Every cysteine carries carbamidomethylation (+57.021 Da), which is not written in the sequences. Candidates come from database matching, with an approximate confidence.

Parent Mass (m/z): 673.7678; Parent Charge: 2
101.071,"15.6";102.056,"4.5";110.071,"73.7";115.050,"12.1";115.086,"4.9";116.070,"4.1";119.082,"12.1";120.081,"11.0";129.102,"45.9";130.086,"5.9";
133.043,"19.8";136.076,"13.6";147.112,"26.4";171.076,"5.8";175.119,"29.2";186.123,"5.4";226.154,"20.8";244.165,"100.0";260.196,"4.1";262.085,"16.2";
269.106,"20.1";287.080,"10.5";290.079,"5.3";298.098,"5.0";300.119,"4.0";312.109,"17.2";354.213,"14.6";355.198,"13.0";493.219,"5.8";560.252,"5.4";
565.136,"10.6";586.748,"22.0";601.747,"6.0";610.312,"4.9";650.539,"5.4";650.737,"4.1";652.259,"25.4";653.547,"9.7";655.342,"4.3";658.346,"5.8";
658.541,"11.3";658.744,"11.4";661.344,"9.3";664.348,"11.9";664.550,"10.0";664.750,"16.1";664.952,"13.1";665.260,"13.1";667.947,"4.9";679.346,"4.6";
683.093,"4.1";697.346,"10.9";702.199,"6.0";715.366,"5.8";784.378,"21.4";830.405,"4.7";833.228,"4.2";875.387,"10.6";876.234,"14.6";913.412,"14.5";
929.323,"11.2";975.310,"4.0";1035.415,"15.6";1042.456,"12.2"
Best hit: [Carbamyl]-MHCCDEVQPK
Match probability: 0.99
Calculated mass: 1345.5213 Da
Precursor mass error: -0.2 ppm
Cleavages seen: 8 of 9
From protein: DNA replication licensing factor MCM6 (MCM6, Q14566)
Residues whose order the peaks leave open: D5-E6
Ion assignments:
- y1, 147.112
- y2, 244.165
- y6, 715.366
- y7, 875.387
- y8, 1035.415
- y9++, 586.748
- b2, 312.109
- b6, 876.234
- b7, 975.310
- y1-H2O, 129.102
- y1-NH3, 130.086
- y2-H2O, 226.154
- y3-H2O, 354.213
- y3-NH3, 355.198
- y6-H2O, 697.346
- p-H2O++, 664.750
- p-NH3++, 665.260
- internal CCDE, 565.136
- immonium Q, 101.071
- immonium E, 102.056
- immonium H, 110.071
- immonium C(cam), 133.043

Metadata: Sample from Homo sapiens. Conditions of this sample: material: cultured cells; fraction: HILIC fraction 13. The proteins were cleaved with trypsin. Fragmentation used: HCD.